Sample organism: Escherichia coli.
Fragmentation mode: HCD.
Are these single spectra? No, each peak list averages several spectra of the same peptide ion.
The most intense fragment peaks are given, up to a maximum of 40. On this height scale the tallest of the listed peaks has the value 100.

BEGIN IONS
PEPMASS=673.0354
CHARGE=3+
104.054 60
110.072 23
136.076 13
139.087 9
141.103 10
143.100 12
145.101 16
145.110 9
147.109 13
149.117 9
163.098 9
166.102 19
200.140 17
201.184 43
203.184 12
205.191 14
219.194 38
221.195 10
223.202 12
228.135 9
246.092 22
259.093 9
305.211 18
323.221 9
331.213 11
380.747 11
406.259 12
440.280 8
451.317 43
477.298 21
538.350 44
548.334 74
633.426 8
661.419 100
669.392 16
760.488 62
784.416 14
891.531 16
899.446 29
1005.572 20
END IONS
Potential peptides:
- (+304.21)-TAALVMNIDDMSK(+304.21) | 99%
Modifications: an iTRAQ 8-plex tag on the N-terminus and an iTRAQ 8-plex tag on K13
Molecular formula: C72[13C]14H149N21[15N]2O27S2
Theoretical neutral mass: 2016.0845 Da
Matched intensity: 65%
Cleavages seen: 12 of 12
Protein: UDP-3-O-(3-hydroxymyristoyl)glucosamine N-acyltransferase (lpxD, P21645)
Taxon: Escherichia coli
Fragment matches: 661.419 [b4], 548.334 [b3], 760.488 [b5], 104.054 [imm. M], 538.350 [y2], 451.317 [y1], 899.446 [y5], 246.092 [internal MN], 477.298 [b2], 1005.572 [b7], 305.211 [tag ion], 200.140 [internal NI-CO], 669.392 [y3], 891.531 [b6], 784.416 [y4], 406.259 [b1], 228.135 [internal NI], 633.426 [a4]